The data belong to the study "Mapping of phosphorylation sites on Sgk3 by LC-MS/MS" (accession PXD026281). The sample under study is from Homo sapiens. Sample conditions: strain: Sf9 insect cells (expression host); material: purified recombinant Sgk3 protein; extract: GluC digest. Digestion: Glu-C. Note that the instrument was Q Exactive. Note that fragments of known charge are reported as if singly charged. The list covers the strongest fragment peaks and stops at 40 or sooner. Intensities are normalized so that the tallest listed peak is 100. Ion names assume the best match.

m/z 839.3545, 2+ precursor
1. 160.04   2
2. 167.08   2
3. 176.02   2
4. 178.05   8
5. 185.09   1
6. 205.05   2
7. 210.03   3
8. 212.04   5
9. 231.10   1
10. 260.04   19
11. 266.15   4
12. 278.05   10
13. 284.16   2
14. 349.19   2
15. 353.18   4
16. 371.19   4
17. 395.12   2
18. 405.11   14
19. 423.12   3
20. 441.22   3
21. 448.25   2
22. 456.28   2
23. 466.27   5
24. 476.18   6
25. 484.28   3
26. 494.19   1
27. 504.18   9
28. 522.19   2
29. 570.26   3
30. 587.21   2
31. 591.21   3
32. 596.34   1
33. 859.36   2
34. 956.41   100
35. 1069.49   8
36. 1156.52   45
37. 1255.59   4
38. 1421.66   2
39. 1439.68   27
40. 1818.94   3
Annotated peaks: y3 441.22 | y4 570.26 | y7 859.36 | y8 956.41 | y9 1069.49 | y10 1156.52 | y11 1255.59 | y13 1439.68 | b4 423.12 | b5 522.19 | y13-H2O 1421.66 | b4-H2O 405.11 | b5-H2O 504.18 | b6-H2O 591.21 | a4 395.12 | a5 494.19 | int(PS-H2O) 167.08 | int(PS) 185.09 | int(PSV-H2O) 266.15 | int(PSV) 284.16 | int(PSVS) 371.19 | int(PSVSI) 484.28
What it could be:
1. SC(triox)PSVSIPSSDEHRE [90%]
Elemental formula: C65H104N20O30S; Calculated mass: 1676.6948 Da; Matched intensity: 76%; From protein: Serine/threonine-protein kinase Sgk3 (SGK3, Q96BR1); Location: 12-26; Residues the ladder does not order: S1-C2, P3-S4, S9-D11, H13-E15